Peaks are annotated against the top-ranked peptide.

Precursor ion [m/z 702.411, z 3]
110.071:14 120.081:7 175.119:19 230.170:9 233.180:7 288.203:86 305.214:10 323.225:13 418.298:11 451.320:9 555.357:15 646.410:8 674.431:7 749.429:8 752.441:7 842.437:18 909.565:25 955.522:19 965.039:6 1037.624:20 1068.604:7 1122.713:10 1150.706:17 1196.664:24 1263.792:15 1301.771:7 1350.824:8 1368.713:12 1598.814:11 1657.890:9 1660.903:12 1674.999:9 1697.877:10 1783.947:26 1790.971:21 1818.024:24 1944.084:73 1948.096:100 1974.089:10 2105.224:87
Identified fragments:
- 2105.224: p
- 288.203: y2
- 909.565: b3
- 1196.664: y11
- 1818.024: b12
- 1037.624: b4
- 955.522: y9
- 175.119: y1
- 842.437: y8
- 1150.706: b5
- 1263.792: b6
- 1368.713: y13
- 1122.713: a5
- 305.214: intact tag
- 1350.824: b7
- 1068.604: y10
Proposed peptides:
1. [TMTpro]-K[TMTpro]GDQILSVN[Ammonia-loss]GVDLR (confidence 70%)

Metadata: The sample derives from Rattus norvegicus. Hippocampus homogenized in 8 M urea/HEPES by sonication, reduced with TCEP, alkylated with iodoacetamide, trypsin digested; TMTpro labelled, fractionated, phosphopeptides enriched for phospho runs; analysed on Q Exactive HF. Sample details: material: hippocampus; time: aged (70 weeks old at start); tmt mix: ethanol gavage and water gavage rats; fraction: 10. Protease for the digest: trypsin. Spectra from Q Exactive HF.